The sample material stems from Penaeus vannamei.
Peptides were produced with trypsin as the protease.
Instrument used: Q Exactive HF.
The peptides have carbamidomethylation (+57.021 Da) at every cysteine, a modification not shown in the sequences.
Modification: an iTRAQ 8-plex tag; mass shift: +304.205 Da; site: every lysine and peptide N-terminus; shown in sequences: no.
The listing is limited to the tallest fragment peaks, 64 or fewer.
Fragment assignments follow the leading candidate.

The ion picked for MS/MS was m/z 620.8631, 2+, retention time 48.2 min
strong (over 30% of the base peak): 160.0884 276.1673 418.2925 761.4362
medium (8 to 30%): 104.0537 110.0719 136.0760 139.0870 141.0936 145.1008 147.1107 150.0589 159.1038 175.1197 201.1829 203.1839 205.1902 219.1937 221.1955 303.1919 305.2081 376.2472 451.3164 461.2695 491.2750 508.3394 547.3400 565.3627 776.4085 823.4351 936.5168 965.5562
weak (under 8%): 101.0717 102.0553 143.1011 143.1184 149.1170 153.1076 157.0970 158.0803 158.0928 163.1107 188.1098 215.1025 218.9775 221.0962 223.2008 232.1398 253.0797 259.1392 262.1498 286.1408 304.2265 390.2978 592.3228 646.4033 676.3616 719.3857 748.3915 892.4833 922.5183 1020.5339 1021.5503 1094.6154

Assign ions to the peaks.
  175.1197 y1
  276.1673 y2
  676.3616 y6
  823.4351 y7
  418.2925 b1
  565.3627 b2
  965.5562 b6
  158.0928 y1-NH3
  259.1392 y2-NH3
  390.2978 a1

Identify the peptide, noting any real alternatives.
1. LFTLADTR 90%

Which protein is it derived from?
Protein containing Polysaccharide lyase family 8, central (C7M84_023749, A0A3R7QLT7), residues 573 to 580.

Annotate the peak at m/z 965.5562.
Ion: b6. m/z: 965.5562. Corresponds to the first 6 residues (LFTLAD), charge 1+.

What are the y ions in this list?
y1, y2, y6 and y7.